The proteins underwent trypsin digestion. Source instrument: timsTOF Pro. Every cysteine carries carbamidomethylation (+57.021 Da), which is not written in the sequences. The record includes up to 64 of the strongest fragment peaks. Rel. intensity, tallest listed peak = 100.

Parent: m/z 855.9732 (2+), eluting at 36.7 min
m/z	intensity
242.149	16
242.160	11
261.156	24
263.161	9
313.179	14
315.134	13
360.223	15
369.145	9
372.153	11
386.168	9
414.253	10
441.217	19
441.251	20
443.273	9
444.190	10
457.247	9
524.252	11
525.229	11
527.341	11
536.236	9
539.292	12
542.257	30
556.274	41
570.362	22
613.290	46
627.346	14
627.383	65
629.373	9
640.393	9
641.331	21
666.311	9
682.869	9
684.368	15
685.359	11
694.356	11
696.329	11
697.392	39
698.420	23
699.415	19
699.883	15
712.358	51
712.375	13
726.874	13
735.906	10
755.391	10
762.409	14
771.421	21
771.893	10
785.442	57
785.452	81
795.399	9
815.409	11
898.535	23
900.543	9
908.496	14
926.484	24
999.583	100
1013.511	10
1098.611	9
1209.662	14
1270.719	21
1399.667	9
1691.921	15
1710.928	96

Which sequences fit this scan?
AVAAQDGVTLSAGPLVGGK, 0.99

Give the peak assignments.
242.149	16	b3
242.160	11	n/a
261.156	24	y3
263.161	9	n/a
313.179	14	n/a
315.134	13	n/a
360.223	15	y4
369.145	9	n/a
372.153	11	int AQDG
386.168	9	int AAQD
414.253	10	n/a
441.217	19	n/a
441.251	20	b5
443.273	9	n/a
444.190	10	n/a
457.247	9	n/a
524.252	11	n/a
525.229	11	n/a
527.341	11	n/a
536.236	9	n/a
539.292	12	n/a
542.257	30	n/a
556.274	41	b6
570.362	22	y6
613.290	46	b7
627.346	14	y14-NH3²⁺
627.383	65	y7
629.373	9	n/a
640.393	9	n/a
641.331	21	n/a
666.311	9	n/a
682.869	9	n/a
684.368	15	a8
685.359	11	n/a
694.356	11	b8-H2O
696.329	11	n/a
697.392	39	n/a
698.420	23	y8
699.415	19	n/a
699.883	15	y15²⁺
712.358	51	b8
712.375	13	n/a
726.874	13	n/a
735.906	10	n/a
755.391	10	n/a
762.409	14	y17-NH3²⁺
771.421	21	n/a
771.893	10	n/a
785.442	57	n/a
785.452	81	y9
795.399	9	b9-H2O
815.409	11	n/a
898.535	23	y10
900.543	9	n/a
908.496	14	b10-H2O
926.484	24	b10
999.583	100	y11
1013.511	10	n/a
1098.611	9	n/a
1209.662	14	n/a
1270.719	21	n/a
1399.667	9	n/a
1691.921	15	n/a
1710.928	96	p

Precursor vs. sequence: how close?
Against the calculated m/z of 855.9729, the error is +0.4 ppm.